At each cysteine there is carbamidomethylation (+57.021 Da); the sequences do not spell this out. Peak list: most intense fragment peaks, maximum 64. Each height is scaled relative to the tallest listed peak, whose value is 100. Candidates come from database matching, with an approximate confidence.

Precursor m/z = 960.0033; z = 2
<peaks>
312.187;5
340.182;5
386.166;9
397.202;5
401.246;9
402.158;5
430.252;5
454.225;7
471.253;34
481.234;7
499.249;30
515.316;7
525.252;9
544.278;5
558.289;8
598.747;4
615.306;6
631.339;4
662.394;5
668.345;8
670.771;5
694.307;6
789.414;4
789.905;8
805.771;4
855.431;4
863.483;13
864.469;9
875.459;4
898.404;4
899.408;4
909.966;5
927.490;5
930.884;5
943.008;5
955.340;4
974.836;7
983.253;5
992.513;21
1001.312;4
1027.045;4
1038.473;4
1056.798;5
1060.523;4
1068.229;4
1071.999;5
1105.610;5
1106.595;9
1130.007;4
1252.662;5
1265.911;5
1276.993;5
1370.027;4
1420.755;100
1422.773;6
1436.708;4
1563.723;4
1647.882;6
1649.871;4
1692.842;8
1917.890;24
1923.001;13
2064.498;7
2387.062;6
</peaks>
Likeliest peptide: DGVGGLPAFLENSFIGVAR
Match confidence: 90%
Also possible: -
PTMs: none
Molecular formula: C87H135N23O26
Monoisotopic mass: 1917.9949 Da
Precursor error: -1.5 ppm
Intensity explained: 42%
Backbone bonds with an ion: 6 of 18
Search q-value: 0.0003
Protein: U8 snoRNA-decapping enzyme (Nudt16l2, E9Q9G1)
Location: 151-169
Organism: Mus musculus
Order not shown by the fragments: D1-V3, P7-A8, F9-L10, E11-S13, F14-R19
Ion assignments:
<peaks>
312.187;5 ?
340.182;5 ?
386.166;9 b5
397.202;5 ?
401.246;9 ?
402.158;5 ?
430.252;5 ?
454.225;7 ?
471.253;34 a6
481.234;7 b6-18
499.249;30 b6
515.316;7 ?
525.252;9 ?
544.278;5 ?
558.289;8 internal PAFLE
598.747;4 ?
615.306;6 ?
631.339;4 ?
662.394;5 y6
668.345;8 ?
670.771;5 ?
694.307;6 ?
789.414;4 ?
789.905;8 ?
805.771;4 ?
855.431;4 ?
863.483;13 ?
864.469;9 ?
875.459;4 ?
898.404;4 ?
899.408;4 ?
909.966;5 ?
927.490;5 b10
930.884;5 ?
943.008;5 ?
955.340;4 ?
974.836;7 ?
983.253;5 ?
992.513;21 y9
1001.312;4 ?
1027.045;4 ?
1038.473;4 ?
1056.798;5 ?
1060.523;4 ?
1068.229;4 ?
1071.999;5 ?
1105.610;5 ?
1106.595;9 ?
1130.007;4 ?
1252.662;5 y11
1265.911;5 ?
1276.993;5 ?
1370.027;4 ?
1420.755;100 y13
1422.773;6 ?
1436.708;4 ?
1563.723;4 ?
1647.882;6 y16
1649.871;4 ?
1692.842;8 ?
1917.890;24 ?
1923.001;13 ?
2064.498;7 ?
2387.062;6 ?
</peaks>

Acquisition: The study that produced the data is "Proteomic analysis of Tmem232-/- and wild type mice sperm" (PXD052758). organism=Mus musculus. Experimental condition: material: sperm from caudal epididymis; time: 8 weeks old; multiplexed genotypes: Tmem232 knockout and wild type. Protein digestion was performed with trypsin. MS/MS acquired on timsTOF Pro. Processing: isotope clusters collapsed and converted to charge 1; other peaks left as measured.